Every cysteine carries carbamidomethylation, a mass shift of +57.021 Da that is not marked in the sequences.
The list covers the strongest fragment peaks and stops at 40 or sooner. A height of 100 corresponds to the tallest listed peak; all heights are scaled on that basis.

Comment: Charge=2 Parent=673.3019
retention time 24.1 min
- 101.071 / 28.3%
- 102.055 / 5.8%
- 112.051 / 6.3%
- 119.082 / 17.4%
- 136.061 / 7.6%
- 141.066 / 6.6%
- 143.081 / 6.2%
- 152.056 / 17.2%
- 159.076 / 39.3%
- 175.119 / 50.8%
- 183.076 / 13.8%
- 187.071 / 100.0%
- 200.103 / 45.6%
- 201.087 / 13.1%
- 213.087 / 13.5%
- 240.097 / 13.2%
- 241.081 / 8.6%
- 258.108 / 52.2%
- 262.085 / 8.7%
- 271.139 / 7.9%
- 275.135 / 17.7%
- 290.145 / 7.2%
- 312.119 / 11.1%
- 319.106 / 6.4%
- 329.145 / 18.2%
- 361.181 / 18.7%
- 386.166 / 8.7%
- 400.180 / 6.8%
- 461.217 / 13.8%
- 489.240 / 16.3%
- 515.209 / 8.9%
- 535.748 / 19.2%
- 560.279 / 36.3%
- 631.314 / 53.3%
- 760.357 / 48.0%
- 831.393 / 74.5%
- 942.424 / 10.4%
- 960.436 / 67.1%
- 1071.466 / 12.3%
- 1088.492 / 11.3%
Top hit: DAAQEAEAAQADR
Estimated confidence: very high, 99%
Mods: none
Chemical formula: C52H84N18O24
Calculated monoisotopic mass: 1344.5906 Da
Mass error: -1.0 ppm
Cleavages seen: 11 of 12
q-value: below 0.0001
Protein match: Uncharacterized protein (PANT1444_LOCUS2662, A0A7S0HBP8)
Position in protein: 69-81
Organism: Phaeocystis antarctica
Peak identities: 101.071 (imm Q), 102.055 (imm E), 143.081 (AA internal), 159.076 (a2), 175.119 (y1), 183.076 (EA-H2O internal), 187.071 (b2), 200.103 (AQ internal), 201.087 (EA internal), 240.097 (b3-H2O), 258.108 (b3), 271.139 (AAQ internal), 290.145 (y2), 329.145 (AQE internal), 361.181 (y3), 386.166 (b4), 400.180 (AAQE internal), 489.240 (y4), 515.209 (b5), 535.748 (y10-H2O^2), 560.279 (y5), 631.314 (y6), 760.357 (y7), 831.393 (y8), 942.424 (y9-H2O), 960.436 (y9), 1071.466 (y10-NH3), 1088.492 (y10)

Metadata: Source organism: Phaeocystis antarctica. The proteins were cleaved with trypsin. Acquisition was done on Q Exactive.